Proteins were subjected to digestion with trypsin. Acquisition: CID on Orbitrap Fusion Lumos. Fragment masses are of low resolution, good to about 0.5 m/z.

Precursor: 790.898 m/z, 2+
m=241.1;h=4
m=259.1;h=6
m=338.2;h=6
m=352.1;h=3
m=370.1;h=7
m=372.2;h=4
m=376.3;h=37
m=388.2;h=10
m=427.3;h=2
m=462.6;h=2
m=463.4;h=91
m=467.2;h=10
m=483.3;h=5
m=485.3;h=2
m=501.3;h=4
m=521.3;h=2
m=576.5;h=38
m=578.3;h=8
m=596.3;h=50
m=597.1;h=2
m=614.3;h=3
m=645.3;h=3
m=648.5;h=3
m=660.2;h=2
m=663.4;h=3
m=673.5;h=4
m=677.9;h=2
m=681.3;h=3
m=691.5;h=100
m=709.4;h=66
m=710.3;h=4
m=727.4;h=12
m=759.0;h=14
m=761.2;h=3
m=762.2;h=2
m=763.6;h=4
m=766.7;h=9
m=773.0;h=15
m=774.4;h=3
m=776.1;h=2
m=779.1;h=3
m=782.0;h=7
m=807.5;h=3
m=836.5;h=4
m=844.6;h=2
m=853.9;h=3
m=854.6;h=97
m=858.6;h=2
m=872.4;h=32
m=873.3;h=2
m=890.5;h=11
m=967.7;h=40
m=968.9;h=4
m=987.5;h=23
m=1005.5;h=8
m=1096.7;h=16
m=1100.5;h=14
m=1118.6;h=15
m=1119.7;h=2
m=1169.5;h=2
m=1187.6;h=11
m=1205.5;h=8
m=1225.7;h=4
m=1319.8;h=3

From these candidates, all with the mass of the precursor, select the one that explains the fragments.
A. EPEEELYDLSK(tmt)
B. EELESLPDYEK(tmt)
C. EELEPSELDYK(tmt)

Option A: EPEEELYDLSK(tmt). How many b and y ions does each candidate match? 17 for A, 5 for B and 5 for C.

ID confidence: 0.99
Marked peaks: b3-H2O (338.2), y1 (376.3), y2 (463.4), b4-H2O (467.2), b4 (485.3), y3 (576.5), b5-H2O (596.3), b5-H2O+i (597.1), b5 (614.3), y4-H2O (673.5), y9^2 (677.9), y4 (691.5), b6-H2O (709.4), b6-H2O+i (710.3), b6 (727.4), parent-H2O^2 (782.0), y5-H2O (836.5), y5 (854.6), b7-H2O (872.4), b7-H2O+i (873.3), b7 (890.5), y6 (967.7), b8-H2O (987.5), b8 (1005.5), y7 (1096.7), b9-H2O (1100.5), b9 (1118.6), b9+i (1119.7), b10-H2O (1187.6), b10 (1205.5), y8 (1225.7)